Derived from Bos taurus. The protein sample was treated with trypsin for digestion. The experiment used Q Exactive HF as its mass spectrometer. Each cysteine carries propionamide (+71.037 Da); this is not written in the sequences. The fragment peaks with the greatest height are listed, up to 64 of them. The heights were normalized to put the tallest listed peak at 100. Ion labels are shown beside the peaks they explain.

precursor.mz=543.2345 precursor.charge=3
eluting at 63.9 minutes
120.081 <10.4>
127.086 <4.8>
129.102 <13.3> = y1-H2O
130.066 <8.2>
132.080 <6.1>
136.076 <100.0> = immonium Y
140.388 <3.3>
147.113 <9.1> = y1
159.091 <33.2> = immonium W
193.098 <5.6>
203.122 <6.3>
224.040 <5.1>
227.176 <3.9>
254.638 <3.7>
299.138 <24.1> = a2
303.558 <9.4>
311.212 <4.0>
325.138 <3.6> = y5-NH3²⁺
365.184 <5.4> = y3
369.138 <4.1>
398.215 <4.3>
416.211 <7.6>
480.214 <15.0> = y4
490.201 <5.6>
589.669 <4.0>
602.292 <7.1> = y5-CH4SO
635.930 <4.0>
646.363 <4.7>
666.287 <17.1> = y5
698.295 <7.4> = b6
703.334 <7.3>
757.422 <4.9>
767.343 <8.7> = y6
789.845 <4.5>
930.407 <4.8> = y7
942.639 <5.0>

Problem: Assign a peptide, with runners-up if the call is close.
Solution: YYWGGAYTWDM[Oxidation]AK (secure, 99%)

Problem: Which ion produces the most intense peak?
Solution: That's immonium Y at m/z 136.076, in other words the immonium ion of tyrosine.